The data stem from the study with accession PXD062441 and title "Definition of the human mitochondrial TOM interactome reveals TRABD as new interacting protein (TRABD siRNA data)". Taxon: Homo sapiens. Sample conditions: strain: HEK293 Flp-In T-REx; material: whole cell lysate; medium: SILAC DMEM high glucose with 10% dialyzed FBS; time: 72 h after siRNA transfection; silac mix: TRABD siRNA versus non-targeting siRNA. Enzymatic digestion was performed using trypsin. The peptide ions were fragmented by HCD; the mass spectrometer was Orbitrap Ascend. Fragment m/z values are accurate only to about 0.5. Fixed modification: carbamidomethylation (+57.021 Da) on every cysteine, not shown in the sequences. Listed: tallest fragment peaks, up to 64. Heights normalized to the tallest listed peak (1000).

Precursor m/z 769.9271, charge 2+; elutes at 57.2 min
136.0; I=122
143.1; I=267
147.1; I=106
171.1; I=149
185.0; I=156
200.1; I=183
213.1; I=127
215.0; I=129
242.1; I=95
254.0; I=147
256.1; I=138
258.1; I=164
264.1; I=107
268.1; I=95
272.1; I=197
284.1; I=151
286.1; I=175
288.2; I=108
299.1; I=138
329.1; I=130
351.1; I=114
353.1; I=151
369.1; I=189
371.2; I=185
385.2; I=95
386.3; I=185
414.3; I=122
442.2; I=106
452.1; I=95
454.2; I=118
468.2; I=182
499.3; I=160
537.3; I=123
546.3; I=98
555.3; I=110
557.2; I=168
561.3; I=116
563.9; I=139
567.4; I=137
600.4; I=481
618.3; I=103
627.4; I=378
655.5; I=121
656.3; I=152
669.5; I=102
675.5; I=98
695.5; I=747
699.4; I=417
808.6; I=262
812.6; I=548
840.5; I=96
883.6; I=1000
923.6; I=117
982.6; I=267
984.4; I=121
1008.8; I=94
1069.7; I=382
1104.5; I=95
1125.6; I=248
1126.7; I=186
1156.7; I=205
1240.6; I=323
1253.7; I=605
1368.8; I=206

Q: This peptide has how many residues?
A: 16 residues.

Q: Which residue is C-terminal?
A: Lysine, written K.

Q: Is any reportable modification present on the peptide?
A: Yes, the peptide has a heavy SILAC label on K16.

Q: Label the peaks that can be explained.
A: 242.1 (y2), 329.1 (y3), 386.3 (y4), 499.3 (y5), 600.4 (y6), 699.4 (y7), 812.6 (y8), 883.6 (y9), 982.6 (y10), 1069.7 (y11), 1156.7 (y12), 1253.7 (y13), 627.4 (y13^2), 1368.8 (y14), 171.1 (b2), 286.1 (b3), 557.2 (b6), 656.3 (b7), 840.5 (b9), 268.1 (b3-H2O), 452.1 (b5-H2O), 143.1 (a2), 258.1 (a3), 442.2 (a5 or y9^2)

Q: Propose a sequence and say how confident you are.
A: AVDPSSVALVTLGSSK(+8.01) - very high, 99%

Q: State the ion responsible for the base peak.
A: The signal at m/z 883.6 is annotated y9: the last 9 residues (ALVTLGSSK), charge 1+.

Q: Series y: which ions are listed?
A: y2, y3, y4, y5, y6, y7, y8, y9, y10, y11, y12, y13 and y14.

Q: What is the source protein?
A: Nuclear pore membrane glycoprotein 210 (NUP210, Q8TEM1), residues 645 to 660.

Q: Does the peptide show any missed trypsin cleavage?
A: Missed sites: 0.